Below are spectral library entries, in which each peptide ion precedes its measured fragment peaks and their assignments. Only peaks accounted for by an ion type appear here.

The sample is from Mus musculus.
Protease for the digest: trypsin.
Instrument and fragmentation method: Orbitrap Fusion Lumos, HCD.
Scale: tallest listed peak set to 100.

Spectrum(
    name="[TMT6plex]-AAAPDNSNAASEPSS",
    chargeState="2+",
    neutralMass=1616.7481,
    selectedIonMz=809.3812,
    moz=[157.097,185.092,193.082,230.170,272.124,290.135,301.207,327.131,344.250,372.244,415.285,443.282,655.362,769.404,838.427,856.437,970.480,1013.523,1041.517,1084.560,1112.552,1171.591,1181.576,1199.584,1300.636,1310.616,1311.603,1328.628],
    height=[21.97,43.09,20.12,13.48,9.14,91.70,11.82,12.26,5.30,28.71,7.61,100.00,51.90,28.12,11.51,16.92,30.66,8.18,28.83,8.22,21.23,6.21,9.66,24.65,14.36,6.34,4.98,22.47],
    label=["internal PS-28","internal PS","y(2)","tag ion","y(3)-18","y(3)","b(1)","internal PDN","a(2)","b(2)","a(3)","b(3)","b(5)","b(6)","b(7)-18","b(7)","b(8)","a(9)","b(9)","a(10)","b(10)","a(11)","b(11)-18","b(11)","a(12)","b(12)-18","b(12)-17","b(12)"]
)
Assignment confidence: very strong, 99%

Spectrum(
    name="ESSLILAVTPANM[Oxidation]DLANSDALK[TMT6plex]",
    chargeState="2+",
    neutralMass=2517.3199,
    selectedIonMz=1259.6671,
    moz=[173.128,185.128,199.181,201.123,227.175,230.170,270.145,272.161,283.141,286.103,296.197,298.212,304.114,314.208,376.276,384.188,389.203,399.188,401.240,417.198,427.291,489.361,502.287,512.272,530.282,545.203,560.397,675.424,762.457,876.499,947.536,1060.621,1175.647,1372.729,1443.760,1540.817,1604.818,1624.836,1641.866,1705.865,1740.930],
    height=[10.66,14.48,8.06,16.21,19.66,45.99,24.15,8.86,11.81,32.19,10.64,7.70,16.98,12.92,76.18,7.61,11.08,49.26,14.62,18.82,7.57,33.46,10.85,23.29,20.90,13.60,80.84,26.28,37.79,50.24,47.44,50.91,25.59,20.90,12.30,100.00,27.03,7.69,36.73,8.33,17.60],
    label=["internal SL-28","internal LA","internal LI-28","internal SL","internal LI","tag ion","internal TPA","internal AVT","internal PAN","b(3)-18","internal SLI-18","internal ILA","b(3)","internal SLI","y(1)","internal TPAN","a(4)","b(4)-18","internal SSLI","b(4)","internal SLIL","y(2)","a(5)","b(5)-18","b(5)","internal PANM[Oxidation]D","y(3)","y(4)","y(5)","y(6)","y(7)","y(8)","y(9)","y(11)-64","y(12)-64","y(13)-64","y(13)","b(16)-18","y(14)-64","y(14)","y(15)-64"]
)
Assignment confidence: strong, 90%
Lower-ranked matches: ESSLIALVTPANM[Oxidation]DLANSDALK[TMT6plex], very weak, 5%

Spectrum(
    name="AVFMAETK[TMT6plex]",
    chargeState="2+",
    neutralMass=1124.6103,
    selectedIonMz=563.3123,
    moz=[120.081,143.118,171.113,173.092,175.090,201.087,203.085,219.149,230.170,247.144,251.121,279.116,318.181,330.200,332.128,350.154,376.276,378.185,449.222,459.313,477.324,588.356,606.366,659.392,677.403,790.433,808.443,937.503,955.511],
    height=[50.34,22.35,20.87,1.81,4.40,2.79,4.17,2.10,14.97,2.32,26.56,13.02,21.92,1.30,1.73,6.99,29.27,1.08,1.06,2.54,55.52,10.68,53.61,8.37,100.00,3.13,33.13,1.09,11.84],
    label=["F immonium","a(2)","b(2)","internal AE-28","internal MA-28","internal AE","internal MA","internal VF-28","tag ion","internal VF","internal FM-28","internal FM","b(3)","y(4)-18^2","internal MAE","internal FMA","y(1)","internal VFM","b(4)","y(2)-18","y(2)","y(3)-18","y(3)","y(4)-18","y(4)","y(5)-18","y(5)","y(6)-18","y(6)"]
)
Assignment confidence: very strong, 99%